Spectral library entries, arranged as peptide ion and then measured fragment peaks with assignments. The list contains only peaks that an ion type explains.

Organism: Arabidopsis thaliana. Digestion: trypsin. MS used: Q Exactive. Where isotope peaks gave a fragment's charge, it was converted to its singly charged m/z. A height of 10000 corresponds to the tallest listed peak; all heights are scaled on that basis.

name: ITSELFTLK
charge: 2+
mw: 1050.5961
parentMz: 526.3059
Mz: [120.0807, 129.1020, 130.0857, 147.1125, 187.1437, 197.1273, 215.1383, 260.1966, 318.1305, 361.2433, 362.2037, 508.3125, 621.3968, 837.4697, 938.5142]
i: [1148, 579, 356, 1469, 3191, 416, 1190, 1499, 520, 885, 906, 616, 2230, 10000, 5698]
ion: ["immonium F", "y1-H2O", "y1-NH3", "y1", "a2", "b2-H2O", "b2", "y2", "TSE internal", "y3", "LFT internal", "y4", "y5", "y7", "y8"]
Match confidence: very high

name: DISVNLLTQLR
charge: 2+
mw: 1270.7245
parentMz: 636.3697
Mz: [201.1232, 228.1331, 229.1177, 298.1387, 517.3069, 630.3928, 743.4779, 857.5157, 956.5880, 1043.6190]
i: [7432, 514, 1621, 3264, 3142, 1185, 782, 10000, 924, 4971]
ion: ["a2", "NL internal", "b2", "b3-H2O", "y4", "y5", "y6", "y7", "y8", "y9"]
Match confidence: very high

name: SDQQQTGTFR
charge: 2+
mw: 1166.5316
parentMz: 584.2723
Mz: [175.1193, 203.0667, 257.1242, 459.1853, 474.2366, 480.2574, 581.3043, 709.3622, 820.4030, 837.4188]
i: [762, 1015, 1538, 1694, 1835, 4924, 10000, 8545, 1759, 3335]
ion: ["y1", "b2", "QQ internal", "b4", "y8-H2O++", "y4", "y5", "y6", "y7-NH3", "y7"]
Match confidence: very high